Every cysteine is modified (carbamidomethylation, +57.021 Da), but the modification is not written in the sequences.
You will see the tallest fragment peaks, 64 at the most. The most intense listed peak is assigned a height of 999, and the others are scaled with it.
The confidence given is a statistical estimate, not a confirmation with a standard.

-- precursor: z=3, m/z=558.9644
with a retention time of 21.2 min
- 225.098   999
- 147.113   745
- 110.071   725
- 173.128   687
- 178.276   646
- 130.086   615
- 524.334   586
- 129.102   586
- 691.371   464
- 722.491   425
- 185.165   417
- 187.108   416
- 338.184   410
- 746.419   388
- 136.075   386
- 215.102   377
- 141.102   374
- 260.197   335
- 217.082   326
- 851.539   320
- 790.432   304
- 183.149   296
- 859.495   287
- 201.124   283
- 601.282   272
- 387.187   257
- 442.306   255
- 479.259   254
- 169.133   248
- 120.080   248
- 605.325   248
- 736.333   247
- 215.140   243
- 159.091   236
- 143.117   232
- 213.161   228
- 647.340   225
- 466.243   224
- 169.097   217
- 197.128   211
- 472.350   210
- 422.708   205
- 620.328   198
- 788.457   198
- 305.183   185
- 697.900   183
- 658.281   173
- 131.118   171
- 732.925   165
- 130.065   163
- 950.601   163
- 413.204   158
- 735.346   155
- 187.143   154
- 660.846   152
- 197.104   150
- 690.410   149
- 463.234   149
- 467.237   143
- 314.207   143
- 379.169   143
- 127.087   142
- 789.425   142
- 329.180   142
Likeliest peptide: SHLQPGDHLTDITLK [0.99]
Calculated mass: 1673.8737 Da | Error: -1.4 ppm | Matched intensity: 30% | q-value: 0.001 | Taxon: Homo sapiens | Cleavage: one end was not made by the enzyme | Residues the ladder does not order: S1-H2, P5-D7, H8-L9, T10-D11, I12-T13
Annotated peaks:
- 225.098   999 = b2
- 147.113   745 = y1
- 110.071   725 = imm H
- 173.128   687 = unknown
- 178.276   646 = unknown
- 130.086   615 = y1-NH3
- 524.334   586 = unknown
- 129.102   586 = y1-H2O
- 691.371   464 = unknown
- 722.491   425 = unknown
- 185.165   417 = unknown
- 187.108   416 = unknown
- 338.184   410 = b3
- 746.419   388 = unknown
- 136.075   386 = unknown
- 215.102   377 = unknown
- 141.102   374 = unknown
- 260.197   335 = y2
- 217.082   326 = unknown
- 851.539   320 = unknown
- 790.432   304 = unknown
- 183.149   296 = unknown
- 859.495   287 = unknown
- 201.124   283 = unknown
- 601.282   272 = b11^2+
- 387.187   257 = unknown
- 442.306   255 = unknown
- 479.259   254 = unknown
- 169.133   248 = unknown
- 120.080   248 = unknown
- 605.325   248 = y11^2+
- 736.333   247 = unknown
- 215.140   243 = unknown
- 159.091   236 = unknown
- 143.117   232 = unknown
- 213.161   228 = unknown
- 647.340   225 = unknown
- 466.243   224 = b4
- 169.097   217 = unknown
- 197.128   211 = unknown
- 472.350   210 = unknown
- 422.708   205 = unknown
- 620.328   198 = unknown
- 788.457   198 = unknown
- 305.183   185 = unknown
- 697.900   183 = unknown
- 658.281   173 = unknown
- 131.118   171 = unknown
- 732.925   165 = unknown
- 130.065   163 = unknown
- 950.601   163 = unknown
- 413.204   158 = unknown
- 735.346   155 = b7
- 187.143   154 = unknown
- 660.846   152 = y12-NH3^2+
- 197.104   150 = a2
- 690.410   149 = y6
- 463.234   149 = unknown
- 467.237   143 = unknown
- 314.207   143 = unknown
- 379.169   143 = unknown
- 127.087   142 = unknown
- 789.425   142 = unknown
- 329.180   142 = unknown

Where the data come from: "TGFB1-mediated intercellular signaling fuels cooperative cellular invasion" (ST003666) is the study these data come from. The sample analysed here came from Homo sapiens. The sample: material: conditioned medium; strain: leader subpopulation. Proteolysis: trypsin. Fragmentation: HCD; instrument: Thermo Orbitrap Fusion Lumos Tribrid.